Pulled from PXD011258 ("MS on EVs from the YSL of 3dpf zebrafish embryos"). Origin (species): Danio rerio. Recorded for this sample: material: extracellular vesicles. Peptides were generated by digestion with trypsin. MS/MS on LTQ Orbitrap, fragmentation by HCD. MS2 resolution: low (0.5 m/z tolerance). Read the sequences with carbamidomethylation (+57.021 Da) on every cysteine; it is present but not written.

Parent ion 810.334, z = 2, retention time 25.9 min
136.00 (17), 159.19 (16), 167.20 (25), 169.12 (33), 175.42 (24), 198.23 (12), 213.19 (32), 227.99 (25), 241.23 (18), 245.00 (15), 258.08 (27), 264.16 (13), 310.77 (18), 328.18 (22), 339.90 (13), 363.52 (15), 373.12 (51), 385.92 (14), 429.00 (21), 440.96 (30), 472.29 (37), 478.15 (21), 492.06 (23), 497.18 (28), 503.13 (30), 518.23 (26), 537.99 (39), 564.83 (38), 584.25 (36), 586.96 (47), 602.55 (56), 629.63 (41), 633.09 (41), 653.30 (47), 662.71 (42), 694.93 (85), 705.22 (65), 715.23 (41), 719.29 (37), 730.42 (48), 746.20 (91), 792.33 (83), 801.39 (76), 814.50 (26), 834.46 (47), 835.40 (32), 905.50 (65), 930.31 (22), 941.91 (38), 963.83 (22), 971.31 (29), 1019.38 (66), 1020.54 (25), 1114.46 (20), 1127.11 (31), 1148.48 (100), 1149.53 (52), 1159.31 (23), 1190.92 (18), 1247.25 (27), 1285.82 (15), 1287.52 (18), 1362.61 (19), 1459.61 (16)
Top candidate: CPDVENAENADTER
P(correct): 0.99
Modified residues: only the fixed ones
Theoretical neutral mass: 1618.6529 Da
Intensity explained: 36%
Protein: Phospholipid phosphatase 2 (plpp2a, E7F890)
Location: 253-266
Fragment ions: y(6) at 705.22, y(7) +E at 834.46, y(8) +A at 905.50, y(9) +N at 1019.38, y(10) +E at 1148.48, y(12) +DV at 1362.61, y(13) +P at 1459.61, y(13)(2+) at 730.42, b(2) +CP at 258.08, b(3) +D at 373.12, b(4) +V at 472.29, b(6) +EN at 715.23, y(4)-NH3 at 503.13, prec-H2O(2+) at 801.39, y(7) isotope at 835.40, y(9) isotope at 1020.54, y(10) isotope at 1149.53